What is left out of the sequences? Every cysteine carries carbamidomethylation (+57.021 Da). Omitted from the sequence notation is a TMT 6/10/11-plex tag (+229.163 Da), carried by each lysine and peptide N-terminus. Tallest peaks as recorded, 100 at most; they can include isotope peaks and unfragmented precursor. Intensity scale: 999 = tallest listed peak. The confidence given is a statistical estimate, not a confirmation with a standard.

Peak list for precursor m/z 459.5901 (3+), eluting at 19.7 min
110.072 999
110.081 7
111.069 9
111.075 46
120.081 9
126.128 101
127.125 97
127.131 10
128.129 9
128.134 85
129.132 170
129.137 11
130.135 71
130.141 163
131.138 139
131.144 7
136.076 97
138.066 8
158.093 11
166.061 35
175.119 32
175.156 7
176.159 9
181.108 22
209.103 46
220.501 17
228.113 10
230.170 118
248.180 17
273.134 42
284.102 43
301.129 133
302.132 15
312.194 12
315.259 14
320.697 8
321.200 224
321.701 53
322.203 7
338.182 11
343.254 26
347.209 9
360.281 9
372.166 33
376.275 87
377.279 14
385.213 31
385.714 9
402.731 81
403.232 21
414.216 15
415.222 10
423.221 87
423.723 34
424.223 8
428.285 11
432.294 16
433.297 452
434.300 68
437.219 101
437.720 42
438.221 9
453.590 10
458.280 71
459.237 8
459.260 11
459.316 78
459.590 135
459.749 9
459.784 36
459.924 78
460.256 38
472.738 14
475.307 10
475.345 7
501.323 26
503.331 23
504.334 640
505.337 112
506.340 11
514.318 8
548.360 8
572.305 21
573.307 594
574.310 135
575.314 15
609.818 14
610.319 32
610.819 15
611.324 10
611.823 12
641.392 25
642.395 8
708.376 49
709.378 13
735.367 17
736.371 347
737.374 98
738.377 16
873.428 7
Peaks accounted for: 376.275: y1, 433.297: y2, 504.334: y3, 641.392: y4, 321.200: y4++, 402.731: y5++, 343.254: b1, 573.307: b3, 736.371: b4, 873.428: b5, 437.219: b5++, 472.738: b6++, 315.259: a1, 708.376: a4, 453.590: p-H2O+++, 459.590: p+++, 181.108: int(HA-CO), 209.103: int(HA), 273.134: int(YH-CO), 301.129: int(YH), 372.166: int(YHA), 110.072: Imm-H, 136.076: Imm-Y, 230.170: cleaved tag, 126.128: reporter, 127.125: reporter, 127.131: reporter, 128.129: reporter, 128.134: reporter, 129.132: reporter, 129.137: reporter, 130.135: reporter, 130.141: reporter, 131.138: reporter, 131.144: reporter, 111.075: Imm-H 13C, 302.132: int(YH) 13C, 321.701: y4++ 13C, 322.203: y4++ 13C2, 377.279: y1 13C, 403.232: y5++ 13C, 434.300: y2 13C, 437.720: b5++ 13C, 438.221: b5++ 13C2, 459.924: p+++ 13C, 460.256: p+++ 13C2, 505.337: y3 13C, 506.340: y3 13C2, 574.310: b3 13C, 575.314: b3 13C2, 642.395: y4 13C, 709.378: a4 13C, 737.374: b4 13C, 738.377: b4 13C2
Matches: {"LDDYHAGK": "almost certain"}
Modifications: only the fixed ones
Mass error: -1.2 ppm
Backbone bonds with an ion: 6 of 7
Observed mass: 1375.748 Da
Residues whose order the peaks leave open: none

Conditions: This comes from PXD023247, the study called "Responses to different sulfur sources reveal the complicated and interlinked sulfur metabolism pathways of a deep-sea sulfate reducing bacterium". The sample analysed here came from Oceanidesulfovibrio marinus. Conditions of this sample: run type: fraction series; strain: CS1; material: cells. The peptides result from digestion with trypsin. The instrument was Q Exactive Plus, and the fragmentation method was HCD.